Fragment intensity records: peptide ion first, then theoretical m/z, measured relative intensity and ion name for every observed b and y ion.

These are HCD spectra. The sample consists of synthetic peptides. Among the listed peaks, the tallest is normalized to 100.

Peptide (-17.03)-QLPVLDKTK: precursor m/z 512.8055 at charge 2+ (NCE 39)
147.1128 14 y1
225.1234 5 b2
248.1605 29 y2
322.1761 30 b3
352.2211 2 y6++
376.2554 36 y3
400.7475 57 y7++
421.2445 7 b4
491.2824 37 y4
604.3665 100 y5
703.4349 48 y6
800.4876 17 y7

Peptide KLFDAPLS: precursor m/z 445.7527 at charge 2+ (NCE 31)
106.0499 37 y1
219.1339 5 y2
242.1863 2 b2
316.1867 5 y3
336.6894 1 b6++
389.2547 6 b3
504.2816 13 b4
575.3188 100 b5
672.3715 8 b6
785.4556 7 b7

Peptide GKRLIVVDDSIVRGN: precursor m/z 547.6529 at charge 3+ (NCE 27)
133.0608 3 y1
190.0822 3 y2
279.6715 7 y5++
284.7001 6 b5++
323.1876 5 y6++
334.2343 44 b6++
342.2248 2 b3
346.1833 18 y3
380.7010 2 y7++
383.7685 52 b7++
438.2145 2 y8++
441.2820 47 b8++
445.2518 100 y4
455.3089 3 b4
487.7487 6 y9++
498.7955 41 b9++
537.2829 1 y10++
542.3115 43 b10++
558.3358 39 y5
568.3929 22 b5
598.8535 10 b11++
645.3679 38 y6
648.3877 2 b12++
667.4614 41 b6
726.4383 3 b13++
728.4175 2 y13++
754.9490 3 b14++
760.3948 32 y7
766.5298 13 b7
875.4218 54 y8
881.5567 7 b8
974.4902 13 y9
996.5837 5 b9
1073.5586 2 y10
1083.6157 6 b10

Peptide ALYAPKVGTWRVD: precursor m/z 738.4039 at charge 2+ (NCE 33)
134.0448 2 y1
185.1284 20 b2
348.1918 49 b3
389.2143 2 y3
419.2289 7 b4
480.7667 9 y8++
529.2931 53 y9++
564.8116 19 y10++
575.2936 2 y4
622.3510 7 b11++
646.3433 17 y11++
671.8851 2 b12++
676.3413 4 y5
702.8853 6 y12++
733.3628 37 y6
743.4450 4 b7
832.4312 31 y7
960.5261 8 y8
1057.5789 100 y9
1128.6160 16 y10
1291.6793 10 y11

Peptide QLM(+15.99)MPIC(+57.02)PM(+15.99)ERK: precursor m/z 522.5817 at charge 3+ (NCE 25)
147.1128 2 y1
242.1499 4 b2
303.2139 2 y2
338.6760 8 y5++
389.1853 2 b3
418.6913 10 y6++
432.2565 3 y3
475.2333 1 y7++
520.2258 3 b4
523.7597 100 y8++
589.2800 36 y9++
617.2786 1 b5
662.7977 22 y10++
676.3447 24 y5
719.3397 3 y11++
730.3626 3 b6
836.3753 8 y6
1046.5122 3 y8

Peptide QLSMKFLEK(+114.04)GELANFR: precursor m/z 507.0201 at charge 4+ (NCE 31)
175.1190 10 y1
218.6188 2 y3++
242.1499 6 b2
254.1373 2 y4++
310.6794 4 y5++
322.1874 16 y2
350.1893 4 y8+++
436.2303 55 y3
507.2674 100 y4
524.7803 8 y8++
589.3016 6 y9++
595.3102 3 y14+++
620.3515 33 y5
645.8437 4 y10++
719.3779 6 y11++
749.3940 8 y6
783.4254 4 y12++
806.4155 20 y7
977.5125 4 b8
1048.5535 2 y8

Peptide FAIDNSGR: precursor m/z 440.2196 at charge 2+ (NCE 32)
175.1190 5 y1
219.1128 33 b2
232.1404 3 y2
319.1725 5 y3
331.1668 2 y6++
433.2154 51 y4
548.2423 88 y5
661.3264 100 y6
732.3635 49 y7

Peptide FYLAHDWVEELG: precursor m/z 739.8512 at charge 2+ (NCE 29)
189.1234 44 y2
311.1390 13 b2
318.1660 5 y3
424.2231 3 b3
447.2086 3 y4
467.2163 3 b7++
516.7505 5 b8++
581.2719 17 b9++
632.3191 13 b5
645.7931 17 b10++
747.3461 17 b6
933.4254 31 b7
1032.4938 47 b8
1161.5364 52 b9
1168.5634 3 y10
1290.5790 100 b10

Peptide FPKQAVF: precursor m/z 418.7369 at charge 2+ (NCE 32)
166.0863 100 y1
245.1284 7 b2
251.1446 3 b4++
265.1547 7 y2
286.6632 9 b5++
336.1974 4 b6++
345.2027 14 y6++
373.2234 11 b3
501.2820 18 b4
572.3191 69 b5
592.3453 8 y5
671.3875 22 b6
689.3981 12 y6

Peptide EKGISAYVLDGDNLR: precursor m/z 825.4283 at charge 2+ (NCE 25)
175.1190 11 y1
258.1448 37 b2
288.2030 3 y2
315.1663 29 b3
402.2459 34 y3
428.2504 49 b4
515.2824 11 b5
517.2729 3 y4
574.2944 74 y5
586.3195 23 b6
689.3213 43 y6
749.3828 20 b7
760.9070 31 y14++
802.4053 77 y7
848.4512 26 b8
901.4738 57 y8
961.5353 11 b9
1064.5371 60 y9
1076.5623 17 b10
1135.5742 34 y10
1222.6062 100 y11
1248.6107 6 b12
1335.6903 9 y12
1392.7118 49 y13

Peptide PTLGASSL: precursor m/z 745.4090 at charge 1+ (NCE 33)
199.1077 100 b2
219.1339 23 y2
306.1660 27 y3
312.1918 38 b3
369.2133 84 b4
377.2031 6 y4
434.2245 28 y5
440.2504 81 b5
527.2824 56 b6
547.3086 62 y6
614.3144 27 b7
648.3563 10 y7

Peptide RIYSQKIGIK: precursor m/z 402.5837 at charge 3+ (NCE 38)
147.1128 100 y1
159.1128 3 y3++
260.1969 13 y2
270.1924 43 b2
317.2183 42 y3
387.2476 3 y7++
430.3024 33 y4
433.2558 41 b3
445.2664 3 b7++
473.7771 9 b8++
520.2878 47 b4
558.3973 10 y5
648.3464 42 b5
776.4413 17 b6
946.5469 3 b8